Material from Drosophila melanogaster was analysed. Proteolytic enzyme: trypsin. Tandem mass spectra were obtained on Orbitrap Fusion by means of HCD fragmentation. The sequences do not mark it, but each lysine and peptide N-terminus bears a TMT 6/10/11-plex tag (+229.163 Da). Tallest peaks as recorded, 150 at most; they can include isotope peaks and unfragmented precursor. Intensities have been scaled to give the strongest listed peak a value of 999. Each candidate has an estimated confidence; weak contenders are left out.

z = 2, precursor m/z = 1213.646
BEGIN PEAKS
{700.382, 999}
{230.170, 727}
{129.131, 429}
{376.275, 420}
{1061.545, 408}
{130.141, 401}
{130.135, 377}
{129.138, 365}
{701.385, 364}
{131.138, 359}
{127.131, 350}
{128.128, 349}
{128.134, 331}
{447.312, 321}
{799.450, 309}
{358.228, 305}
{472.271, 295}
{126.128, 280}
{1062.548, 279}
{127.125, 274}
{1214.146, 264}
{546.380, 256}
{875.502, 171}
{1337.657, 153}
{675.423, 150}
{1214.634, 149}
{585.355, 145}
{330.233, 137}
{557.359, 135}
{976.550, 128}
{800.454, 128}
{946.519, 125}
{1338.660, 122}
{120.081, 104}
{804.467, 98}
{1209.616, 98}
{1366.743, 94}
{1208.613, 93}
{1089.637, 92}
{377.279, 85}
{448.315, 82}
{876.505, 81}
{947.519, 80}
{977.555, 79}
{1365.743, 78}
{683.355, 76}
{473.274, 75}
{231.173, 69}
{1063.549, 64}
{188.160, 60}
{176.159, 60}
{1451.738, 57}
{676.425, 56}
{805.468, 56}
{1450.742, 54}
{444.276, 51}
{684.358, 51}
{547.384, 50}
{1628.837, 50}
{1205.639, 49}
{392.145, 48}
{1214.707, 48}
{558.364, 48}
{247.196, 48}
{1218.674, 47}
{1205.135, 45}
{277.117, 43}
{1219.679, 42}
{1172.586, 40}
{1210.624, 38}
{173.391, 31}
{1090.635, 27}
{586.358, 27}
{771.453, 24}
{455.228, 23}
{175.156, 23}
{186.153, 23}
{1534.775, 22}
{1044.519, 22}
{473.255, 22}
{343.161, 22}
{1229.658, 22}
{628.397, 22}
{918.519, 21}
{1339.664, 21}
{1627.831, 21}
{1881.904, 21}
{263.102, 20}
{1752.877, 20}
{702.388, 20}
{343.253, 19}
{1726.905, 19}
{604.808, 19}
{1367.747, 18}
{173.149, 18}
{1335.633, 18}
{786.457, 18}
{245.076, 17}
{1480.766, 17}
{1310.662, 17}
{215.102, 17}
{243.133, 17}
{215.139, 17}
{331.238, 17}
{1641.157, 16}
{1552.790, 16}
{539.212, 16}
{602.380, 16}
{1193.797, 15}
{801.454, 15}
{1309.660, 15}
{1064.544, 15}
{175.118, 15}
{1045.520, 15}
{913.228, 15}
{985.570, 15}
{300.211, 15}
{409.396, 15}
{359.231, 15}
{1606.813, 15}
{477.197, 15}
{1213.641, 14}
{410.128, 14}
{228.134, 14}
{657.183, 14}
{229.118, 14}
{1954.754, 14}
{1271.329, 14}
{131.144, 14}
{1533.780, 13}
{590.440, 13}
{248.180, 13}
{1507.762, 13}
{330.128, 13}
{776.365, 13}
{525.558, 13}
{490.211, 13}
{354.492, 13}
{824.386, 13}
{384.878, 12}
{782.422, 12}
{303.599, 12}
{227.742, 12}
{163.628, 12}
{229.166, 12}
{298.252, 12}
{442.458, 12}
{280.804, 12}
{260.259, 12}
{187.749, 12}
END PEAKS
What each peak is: 700.382 b4, 230.170 tag ion, 129.131 tag reporter, 376.275 y1, 1061.545 b7, 130.141 tag reporter, 130.135 tag reporter, 129.138 tag reporter, 701.385 b4 13C, 131.138 tag reporter, 127.131 tag reporter, 128.128 tag reporter, 128.134 tag reporter, 447.312 y2, 799.450 b5, 358.228 b1, 472.271 b2, 126.128 tag reporter, 1062.548 b7 13C, 127.125 tag reporter, 546.380 y3, 875.502 y6, 1337.657 b9, 675.423 y4, 585.355 b3, 330.233 a1, 557.359 a3, 976.550 y7, 800.454 b5 13C, 946.519 b6, 1338.660 b9 13C, 120.081 imm(F), 804.467 y5, 1209.616 b8 13C, 1366.743 y10 13C, 1208.613 b8, 1089.637 y8, 377.279 y1 13C, 448.315 y2 13C, 876.505 y6 13C, 947.519 b6 13C, 977.555 y7 13C, 1365.743 y10, 683.355 b4-NH3, 473.274 b2 13C, 231.173 tag ion 13C, 1063.549 b7 13C2, 1451.738 b10 13C, 676.425 y4 13C, 805.468 y5 13C, 1450.742 b10, 444.276 a2, 684.358 b4-NH3 13C, 547.384 y3 13C, 1205.639 precursor-NH3^2 13C, 392.145 DFE internal, 558.364 a3 13C, 1218.674 y9, 1205.135 precursor-NH3^2, 277.117 FE internal, 1219.679 y9 13C, 1210.624 b8 13C2, 1090.635 y8 13C, 586.358 b3 13C, 771.453 a5, 1534.775 b11-H2O 13C, 1044.519 b7-NH3, 343.161 NLD internal, 918.519 a6, 1339.664 b9 13C2, 1627.831 y12, 263.102 FD internal, 702.388 b4 13C2, 1726.905 y13, 1367.747 y10 13C2, 786.457 y5-H2O, 1480.766 y11, 1310.662 a9 13C, 215.102 DV internal, 243.133 EL internal, 215.139 LT internal, 331.238 a1 13C, 539.212 FDFE internal, 801.454 b5 13C2, 1309.660 a9, 1064.544 b7 13C3, 1045.520 b7-NH3 13C, 359.231 b1 13C, 477.197 DVFD internal, 1213.641 precursor^2, 228.134 NL internal, 229.118 LD internal, 131.144 tag reporter, 1533.780 b11-H2O, 330.128 AEE internal, 782.422 b5-NH3
Proposed peptide: QNLDVFDFELTAEEVAK
Confidence in the match: 99%
Mods: only the fixed ones
Elemental formula: C104[13C]8H174N22[15N]2O35
Share of listed intensity explained: 89%
Bonds covered: 16 of 16
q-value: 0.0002
Source protein: LD24679p (Ar5, Q9VHX4)
Protein's organism: Drosophila melanogaster